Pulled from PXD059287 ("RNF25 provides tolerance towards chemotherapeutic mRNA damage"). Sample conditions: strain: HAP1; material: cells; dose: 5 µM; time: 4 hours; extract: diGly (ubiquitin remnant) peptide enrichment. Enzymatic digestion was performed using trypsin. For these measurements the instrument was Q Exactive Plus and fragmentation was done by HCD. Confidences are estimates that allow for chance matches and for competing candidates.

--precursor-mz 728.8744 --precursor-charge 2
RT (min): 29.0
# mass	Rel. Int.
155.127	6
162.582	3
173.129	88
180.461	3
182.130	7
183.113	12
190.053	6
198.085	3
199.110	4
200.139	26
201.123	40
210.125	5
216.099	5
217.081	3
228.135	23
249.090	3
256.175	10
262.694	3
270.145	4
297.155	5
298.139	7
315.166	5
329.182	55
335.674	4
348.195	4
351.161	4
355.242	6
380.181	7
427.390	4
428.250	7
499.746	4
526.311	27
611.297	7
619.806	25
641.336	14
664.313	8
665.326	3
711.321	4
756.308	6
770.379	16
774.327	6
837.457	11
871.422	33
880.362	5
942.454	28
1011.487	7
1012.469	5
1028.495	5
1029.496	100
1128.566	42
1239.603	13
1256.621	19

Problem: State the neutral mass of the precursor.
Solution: 1455.734 Da, obtained as 2 × (m/z − 1.00728).

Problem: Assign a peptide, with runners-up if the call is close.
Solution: TVQVSATEDGNVTK(+8) [secure]

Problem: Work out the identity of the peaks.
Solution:
| m/z | ion |
|---|---|
| 155.13 | y1 |
| 173.13 | a2 |
| 183.11 | b2-H2O |
| 200.14 | int(VQ-CO) |
| 201.12 | b2 |
| 228.14 | int(VQ) |
| 256.18 | y2 |
| 297.16 | int(QVS-H2O) |
| 315.17 | int(QVS) |
| 329.18 | b3 |
| 355.24 | y3 |
| 428.25 | b4 |
| 526.31 | y5 |
| 619.81 | y12-H2O++ |
| 641.34 | y6 |
| 770.38 | y7 |
| 871.42 | y8 |
| 942.45 | y9 |
| 1011.49 | y10-H2O |
| 1012.47 | y10-NH3 |
| 1029.50 | y10 |
| 1128.57 | y11 |
| 1239.60 | y12-NH3 |
| 1256.62 | y12 |

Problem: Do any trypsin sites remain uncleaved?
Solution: Missed sites: 0.

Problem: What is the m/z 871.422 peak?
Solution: m/z 871.422 = y8; the last 8 residues (TEDGNVTK), charge 1+.

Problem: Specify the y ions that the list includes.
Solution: y1, y2, y3, y5, y6, y7, y8, y9, y10, y11 and y12.

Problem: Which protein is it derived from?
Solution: Gasdermin-E (GSDME, O60443), residues 190 to 203.